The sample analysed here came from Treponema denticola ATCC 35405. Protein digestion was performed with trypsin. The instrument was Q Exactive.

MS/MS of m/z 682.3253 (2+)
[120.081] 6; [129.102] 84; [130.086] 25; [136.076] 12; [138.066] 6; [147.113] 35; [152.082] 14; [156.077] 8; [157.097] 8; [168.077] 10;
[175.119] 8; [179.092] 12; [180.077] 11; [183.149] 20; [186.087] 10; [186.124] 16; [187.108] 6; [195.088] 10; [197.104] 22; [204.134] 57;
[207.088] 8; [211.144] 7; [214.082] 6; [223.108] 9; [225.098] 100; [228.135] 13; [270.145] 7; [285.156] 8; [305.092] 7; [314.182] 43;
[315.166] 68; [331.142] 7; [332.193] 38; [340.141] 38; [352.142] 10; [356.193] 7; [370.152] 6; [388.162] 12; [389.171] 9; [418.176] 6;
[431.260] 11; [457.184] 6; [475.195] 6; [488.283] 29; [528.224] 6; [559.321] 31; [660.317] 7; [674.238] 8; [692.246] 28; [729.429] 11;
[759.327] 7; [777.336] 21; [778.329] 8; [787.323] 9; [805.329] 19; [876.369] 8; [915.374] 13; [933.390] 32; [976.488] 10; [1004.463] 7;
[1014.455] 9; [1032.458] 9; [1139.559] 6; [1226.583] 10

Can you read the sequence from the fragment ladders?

The precursor, m/z 682.3253 with charge state 2+, has neutral mass 1362.636 Da.

y ions, from the C-terminus, starting at water plus a proton (19.018):
y1 147.113: +128.095 = K
y2 204.134: +57.021 = G
y3 332.193: +128.059 = Q
y4 431.260: +99.067 = V
y5 488.283: +57.023 = G
y6 559.321: +71.038 = A
y8 729.429: +170.108 = a mass that would fit A + V, or G + L/I
y10 976.488: +247.059 = a mass that would fit C(+57.02) + S
y11 1139.559: +163.071 = Y
y12 1226.583: +87.024 = S
Last y ion to MH+: 137.06 = H

With a proton (1.007) as the starting point, the b ladder from the N-terminus reads:
b2 225.098: +224.091 = a mass that would fit H + S
b3 388.162: +163.064 = Y
b4 475.195: +87.033 = S
b6 692.246: +217.051 = a mass that would fit C(+57.02) + G
b7 805.329: +113.083 = L/I
b8 876.369: +71.040 = A
b9 933.390: +57.021 = G
b10 1032.458: +99.068 = V
From the last b ion to the whole peptide (MH+, less water): 313.17 = residues left unassigned

From b 475.195, y 729.429 and the neutral mass: 160.03 = C(+57.02)
From b 692.246, y 729.429 and the neutral mass: 57.02 = G

So the match is HSYSC[+57.0215]GIAGVQGK, and its mass works out to 1362.635 Da. Caveat: nothing in these steps tells L from I.

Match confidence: 99%
Identified fragments: y1 147.113 | y2 204.134 | y3 332.193 | y4 431.260 | y5 488.283 | y6 559.321 | y8 729.429 | y10 976.488 | y11 1139.559 | y12 1226.583 | b2 225.098 | b3 388.162 | b4 475.195 | b6 692.246 | b7 805.329 | b8 876.369 | b9 933.390 | b10 1032.458 | y1-H2O 129.102 | y1-NH3 130.086 | y2-H2O 186.124 | y2-NH3 187.108 | y3-H2O 314.182 | y3-NH3 315.166 | b2-H2O 207.088 | b3-H2O 370.152 | b4-H2O 457.184 | b6-H2O 674.238 | b7-H2O 787.323 | b9-H2O 915.374 | b10-H2O 1014.455 | a2 197.104 | a7 777.336 | a10 1004.463 | internal GV 157.097 | internal QG 186.087 | internal VQ 228.135 | internal GVQ 285.156 | internal SC[+57.0215]G 305.092 | internal C[+57.0215]GI 331.142 | internal AGVQ 356.193 | internal SC[+57.0215]GI 418.176 | imm. Y 136.076